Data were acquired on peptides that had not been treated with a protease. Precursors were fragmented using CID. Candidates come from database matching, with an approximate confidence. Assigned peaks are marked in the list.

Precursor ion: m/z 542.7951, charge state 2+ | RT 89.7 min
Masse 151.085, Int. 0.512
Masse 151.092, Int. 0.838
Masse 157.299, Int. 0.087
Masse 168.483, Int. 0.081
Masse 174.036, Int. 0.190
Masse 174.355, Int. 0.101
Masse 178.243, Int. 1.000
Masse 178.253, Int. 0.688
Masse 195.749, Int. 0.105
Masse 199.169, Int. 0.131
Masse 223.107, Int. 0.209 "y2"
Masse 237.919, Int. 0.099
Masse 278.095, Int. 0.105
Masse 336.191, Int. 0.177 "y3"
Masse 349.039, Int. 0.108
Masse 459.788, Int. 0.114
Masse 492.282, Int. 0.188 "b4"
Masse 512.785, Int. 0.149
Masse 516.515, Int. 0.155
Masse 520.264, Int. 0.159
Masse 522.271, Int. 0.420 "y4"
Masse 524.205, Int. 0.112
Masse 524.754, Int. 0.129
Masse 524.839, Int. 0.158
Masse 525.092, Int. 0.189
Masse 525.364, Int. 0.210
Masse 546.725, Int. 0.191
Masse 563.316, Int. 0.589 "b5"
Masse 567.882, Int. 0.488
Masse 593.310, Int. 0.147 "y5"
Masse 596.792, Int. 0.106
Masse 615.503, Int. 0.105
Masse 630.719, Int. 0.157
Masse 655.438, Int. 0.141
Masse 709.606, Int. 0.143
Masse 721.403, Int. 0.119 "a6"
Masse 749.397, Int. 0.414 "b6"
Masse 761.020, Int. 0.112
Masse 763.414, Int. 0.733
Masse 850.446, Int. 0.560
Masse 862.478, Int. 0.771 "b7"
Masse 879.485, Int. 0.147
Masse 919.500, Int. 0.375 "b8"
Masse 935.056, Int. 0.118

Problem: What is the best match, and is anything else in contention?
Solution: KSYLAWIGF [99%]

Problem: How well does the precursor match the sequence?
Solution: The expected m/z is 542.7949, making the error +0.3 ppm.

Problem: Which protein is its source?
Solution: WD repeat and HMG-box DNA-binding protein 1 (WDHD1, O75717), residues 624 to 632.

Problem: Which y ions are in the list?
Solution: y2, y3, y4 and y5.

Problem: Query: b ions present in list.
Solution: b4, b5, b6, b7 and b8.